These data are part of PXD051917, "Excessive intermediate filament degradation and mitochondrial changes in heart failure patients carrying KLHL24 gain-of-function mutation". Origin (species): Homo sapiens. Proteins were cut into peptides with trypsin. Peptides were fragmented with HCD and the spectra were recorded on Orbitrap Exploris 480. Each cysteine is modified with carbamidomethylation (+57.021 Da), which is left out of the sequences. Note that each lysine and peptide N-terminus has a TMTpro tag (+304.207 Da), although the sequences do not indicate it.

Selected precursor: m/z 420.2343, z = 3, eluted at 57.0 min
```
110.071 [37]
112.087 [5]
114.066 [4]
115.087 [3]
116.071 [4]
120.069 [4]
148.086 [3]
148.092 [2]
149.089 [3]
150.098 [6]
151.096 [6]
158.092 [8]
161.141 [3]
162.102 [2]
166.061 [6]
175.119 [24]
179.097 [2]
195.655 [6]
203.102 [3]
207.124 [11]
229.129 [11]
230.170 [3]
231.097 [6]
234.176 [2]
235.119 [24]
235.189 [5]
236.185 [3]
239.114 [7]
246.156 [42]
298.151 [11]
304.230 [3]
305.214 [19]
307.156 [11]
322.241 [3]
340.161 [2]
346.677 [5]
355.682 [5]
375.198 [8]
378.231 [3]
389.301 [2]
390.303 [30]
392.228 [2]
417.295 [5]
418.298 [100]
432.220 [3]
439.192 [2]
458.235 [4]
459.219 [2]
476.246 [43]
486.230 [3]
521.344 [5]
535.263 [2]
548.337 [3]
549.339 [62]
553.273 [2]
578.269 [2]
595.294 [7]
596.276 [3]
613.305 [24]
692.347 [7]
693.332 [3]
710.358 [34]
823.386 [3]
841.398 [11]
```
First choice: IMPHTEAR, probability 99%
Molecular formula: C48[13C]7H92N14[15N]2O15S | Error: -1.1 ppm | Intensity explained: 85% | Backbone bonds with an ion: 7 of 7 | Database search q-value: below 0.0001 | Measured neutral mass: 1257.681 Da
Peak labels: y1 175.119, y2 246.156, y3 375.198, y4 476.246, y5 613.305, y5^2 307.156, y6 710.358, y6^2 355.682, y7 841.398, b1 418.298, b2 549.339, b4^2 392.228, y1-NH3 158.092, y2-NH3 229.129, y3-H2O^2 179.097, y4-H2O 458.235, y4-NH3 459.219, y5-H2O 595.294, y5-NH3 596.276, y5-H2O^2 298.151, y6-H2O 692.347, y6-NH3 693.332, y6-H2O^2 346.677, y7-H2O 823.386, a1 390.303, a2 521.344, internal-TE-CO 203.102, internal-PH-CO 207.124, internal-TE 231.097, internal-PH 235.119, internal-HT 239.114, internal-HTEA 439.192, H immonium 110.071, R-NH3 immonium 112.087, whole tag 305.214